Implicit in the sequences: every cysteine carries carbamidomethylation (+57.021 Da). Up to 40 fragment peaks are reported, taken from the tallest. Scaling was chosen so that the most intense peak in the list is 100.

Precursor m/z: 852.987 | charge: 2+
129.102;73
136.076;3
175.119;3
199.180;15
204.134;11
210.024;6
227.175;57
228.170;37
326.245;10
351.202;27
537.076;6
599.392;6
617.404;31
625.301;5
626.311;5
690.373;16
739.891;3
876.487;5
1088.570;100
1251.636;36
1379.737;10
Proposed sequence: LLVKYPDNGQLIFGK 99%
Modified residues: none
Share of listed intensity explained: 96%
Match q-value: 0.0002
Organism: Pseudomonas putida
Residues whose order the peaks leave open: P6-D7, N8-I12, G14-K15
Fragment matches: y1-H2O (129.102), Imm-Y (136.076), a2 (199.180), y2 (204.134), b2 (227.175), internal VK (228.170), b3 (326.245), y3 (351.202), b5-H2O (599.392), b5 (617.404), y11++ (626.311), y12++ (690.373), y13++ (739.891), y8 (876.487), y10 (1088.570), y11 (1251.636), y12 (1379.737)

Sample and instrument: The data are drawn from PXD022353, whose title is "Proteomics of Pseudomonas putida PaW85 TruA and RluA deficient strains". The sample analysed here came from Pseudomonas putida KT2440. The sample: strain: PaW85 (KT2440 isogenic); material: whole cells; genotype: wild type; medium: M9 glucose + casamino acids; time: mid-log phase. Digested with trypsin. Acquired on LTQ Orbitrap XL.